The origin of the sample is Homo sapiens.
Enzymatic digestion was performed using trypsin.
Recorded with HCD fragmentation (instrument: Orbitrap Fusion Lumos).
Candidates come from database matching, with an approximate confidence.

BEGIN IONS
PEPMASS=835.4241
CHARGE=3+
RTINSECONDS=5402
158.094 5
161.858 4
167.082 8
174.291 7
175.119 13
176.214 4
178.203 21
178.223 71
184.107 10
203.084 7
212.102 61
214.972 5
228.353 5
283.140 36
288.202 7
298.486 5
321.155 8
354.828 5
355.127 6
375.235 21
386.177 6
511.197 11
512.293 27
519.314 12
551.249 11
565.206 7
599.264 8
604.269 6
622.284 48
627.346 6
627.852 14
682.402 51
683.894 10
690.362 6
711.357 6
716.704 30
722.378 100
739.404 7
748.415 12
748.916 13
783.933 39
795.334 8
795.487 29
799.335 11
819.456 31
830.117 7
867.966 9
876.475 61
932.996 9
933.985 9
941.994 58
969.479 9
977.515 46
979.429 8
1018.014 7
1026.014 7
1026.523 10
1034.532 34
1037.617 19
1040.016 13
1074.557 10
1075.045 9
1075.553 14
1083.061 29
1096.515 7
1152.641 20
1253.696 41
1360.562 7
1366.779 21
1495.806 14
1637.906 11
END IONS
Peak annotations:
158.094	y1-NH3+
175.119	y1+
184.107	internal-PN-CO
203.084	internal-AM
212.102	internal-PN
283.140	internal-PNA
288.202	y2+
375.235	y3+
512.293	y4+
519.314	y8++
551.249	b5+
599.264	internal-PNAMNA
604.269	b6-H2O+
622.284	b6+
627.346	y10++
682.402	y6+
683.894	y11++
722.378	y19+++
739.404	y12-H2O++
748.415	y12++
748.916	y12++ 13C
783.933	y13++
795.487	y7+
819.456	y14++
867.966	y15-NH3++
876.475	y15++
932.996	y16-H2O++
941.994	y16++
977.515	y17++
1026.014	y18-NH3++
1026.523	y18-NH3++ 13C
1034.532	y18++
1037.617	y8+
1074.557	y19-NH3++
1083.061	y19++
1152.641	y9+
1253.696	y10+
1366.779	y11+
1495.806	y12+
1637.906	y14+
Interpretation: [-17.0265]-QDLPNAMNAAEITDK[+114.0429]LGLHSLR
Match confidence: firm, 99%
Modifications: cyclisation to pyroglutamate on the N-terminus and a diglycine remnant of ubiquitin on K15
Formula: C106H174N32O36S
Precursor mass error: +0.6 ppm
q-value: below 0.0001
Stretches of unproven order: Q1-L3, G17-L18